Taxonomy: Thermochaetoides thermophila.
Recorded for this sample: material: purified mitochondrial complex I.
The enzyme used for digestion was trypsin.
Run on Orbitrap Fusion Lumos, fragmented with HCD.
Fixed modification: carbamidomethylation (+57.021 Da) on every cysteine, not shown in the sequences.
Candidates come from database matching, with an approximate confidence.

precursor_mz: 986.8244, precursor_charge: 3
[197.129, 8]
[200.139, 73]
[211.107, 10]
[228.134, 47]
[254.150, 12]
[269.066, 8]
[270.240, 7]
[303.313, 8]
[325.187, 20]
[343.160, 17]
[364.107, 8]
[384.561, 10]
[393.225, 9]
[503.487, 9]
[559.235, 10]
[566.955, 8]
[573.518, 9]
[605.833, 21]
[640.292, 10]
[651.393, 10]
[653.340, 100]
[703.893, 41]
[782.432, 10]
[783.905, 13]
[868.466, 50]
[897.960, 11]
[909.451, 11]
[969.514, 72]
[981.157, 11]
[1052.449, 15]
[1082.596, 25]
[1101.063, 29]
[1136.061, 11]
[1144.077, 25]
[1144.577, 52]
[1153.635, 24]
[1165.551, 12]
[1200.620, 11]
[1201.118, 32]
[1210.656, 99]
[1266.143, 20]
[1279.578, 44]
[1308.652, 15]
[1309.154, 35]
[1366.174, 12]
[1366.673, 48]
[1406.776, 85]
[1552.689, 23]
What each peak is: [(393.225, "y_3"), (653.340, "y_5"), (868.466, "y_7"), (969.514, "y_8"), (1082.596, "y_9"), (1153.635, "y_10"), (1210.656, "y_11"), (605.833, "y_11++"), (1406.776, "y_13"), (703.893, "y_13++"), (783.905, "y_14++"), (1144.077, "y_21++"), (1200.620, "y_22++"), (1308.652, "y_24++"), (1366.174, "y_25++"), (228.134, "b_2"), (343.160, "b_3"), (559.235, "b_5"), (1279.578, "b_12"), (1552.689, "b_14"), (211.107, "b_2-NH3"), (200.139, "a_2"), (981.157, "precursor-NH3+++"), (197.129, "internal PV"), (254.150, "internal PVG"), (325.187, "internal PVGA"), (1144.577, "y_21++ M+1"), (1309.154, "y_24++ M+1")]
Likeliest peptide: NLDSELSGNVIDLCPVGALTSKPYAFR and a sodium ion in place of a proton (+21.982 Da), position not fixed by the fragments
Estimated confidence: 90%
Protein match: NADH-ubiquinone oxidoreductase 78 kDa subunit, mitochondrial (CTHT_0005960, G0RYA1)
Position in protein: 225-251
Species: Chaetomium thermophilum
Measured neutral mass: 2957.451 Da